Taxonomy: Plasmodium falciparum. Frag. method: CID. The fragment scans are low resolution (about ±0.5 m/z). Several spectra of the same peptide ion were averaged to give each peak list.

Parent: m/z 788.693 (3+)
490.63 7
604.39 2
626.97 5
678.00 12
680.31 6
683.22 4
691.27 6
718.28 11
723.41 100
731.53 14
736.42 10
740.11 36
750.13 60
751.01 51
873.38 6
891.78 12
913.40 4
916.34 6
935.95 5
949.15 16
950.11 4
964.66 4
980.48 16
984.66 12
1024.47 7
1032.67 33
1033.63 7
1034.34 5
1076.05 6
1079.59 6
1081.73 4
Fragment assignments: 980.48: y8 | 1079.59: y9 +V | 604.39: y10(2+) +Q | 678.00: y11(2+) +F | 891.78: y15(2+) | 949.15: y16(2+) +N | 1032.67: y17(2+) +S(ph) | 683.22: b5 | 718.28: y12-H2O(2+) | 736.42: b13-H3PO4(2+)
Best match: WNS(ph)NTIDVFQVGQENNYKK
Chance of being right: 0.70
Other candidates: WNSNT(ph)IDVFQVGQENNYKK (prob. 0.20)
The doubt is over which residue is modified.